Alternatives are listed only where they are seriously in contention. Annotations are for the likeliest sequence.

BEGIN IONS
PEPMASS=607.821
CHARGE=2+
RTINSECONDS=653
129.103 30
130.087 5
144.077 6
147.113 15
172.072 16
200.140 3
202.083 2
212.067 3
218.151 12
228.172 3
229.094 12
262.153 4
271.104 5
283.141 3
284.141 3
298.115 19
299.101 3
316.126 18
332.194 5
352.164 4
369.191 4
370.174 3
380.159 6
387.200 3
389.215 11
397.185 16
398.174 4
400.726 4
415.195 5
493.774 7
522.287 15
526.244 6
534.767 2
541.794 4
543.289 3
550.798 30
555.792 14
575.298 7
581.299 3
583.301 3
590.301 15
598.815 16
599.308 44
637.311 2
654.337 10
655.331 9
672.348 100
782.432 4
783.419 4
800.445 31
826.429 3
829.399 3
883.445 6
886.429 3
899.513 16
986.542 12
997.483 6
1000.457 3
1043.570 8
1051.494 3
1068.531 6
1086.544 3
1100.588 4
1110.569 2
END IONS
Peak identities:
| m/z | ion |
|---|---|
| 147.113 | y(1) |
| 218.151 | y(2) |
| 332.194 | y(3) |
| 389.215 | y(4) |
| 575.298 | y(5) |
| 672.348 | y(6) |
| 800.445 | y(7) |
| 400.726 | y(7) 2+ |
| 899.513 | y(8) |
| 986.542 | y(9) |
| 493.774 | y(9) 2+ |
| 1043.570 | y(10) |
| 522.287 | y(10) 2+ |
| 1100.588 | y(11) |
| 550.798 | y(11) 2+ |
| 172.072 | b(2) |
| 229.094 | b(3) |
| 316.126 | b(4) |
| 415.195 | b(5) |
| 543.289 | b(6) |
| 826.429 | b(8) |
| 883.445 | b(9) |
| 997.483 | b(10) |
| 1068.531 | b(11) |
| 534.767 | b(11) 2+ |
| 129.103 | y(1)-H2O |
| 130.087 | y(1)-NH3 |
| 200.140 | y(2)-H2O |
| 783.419 | y(7)-NH3 |
| 541.794 | y(11)-H2O 2+ |
| 212.067 | b(3)-NH3 |
| 298.115 | b(4)-H2O |
| 299.101 | b(4)-NH3 |
| 397.185 | b(5)-H2O |
| 1051.494 | b(11)-NH3 |
| 144.077 | a(2) |
| 387.200 | a(5) |
| 598.815 | precursor-H2O 2+ |
| 599.308 | precursor-NH3 2+ |
| 202.083 | internal GGS |
| 228.172 | internal VK |
| 284.141 | internal PW |
| 526.244 | internal PWGNA |
Peptide: NGGSVKPWGNAK
Est. probability: 0.99
Modifications: none | Theoretical neutral mass: 1213.6204 Da | Bond coverage: 11 of 11 | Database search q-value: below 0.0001 | Observed mass: 1213.627 Da

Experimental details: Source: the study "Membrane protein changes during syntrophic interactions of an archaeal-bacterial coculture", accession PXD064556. Species listed for the study: Nitratidesulfovibrio vulgaris str. Hildenborough and Methanococcus maripaludis S2. Enzyme used for proteolysis: trypsin. The instrument was Orbitrap Exploris 480, and the fragmentation method was HCD.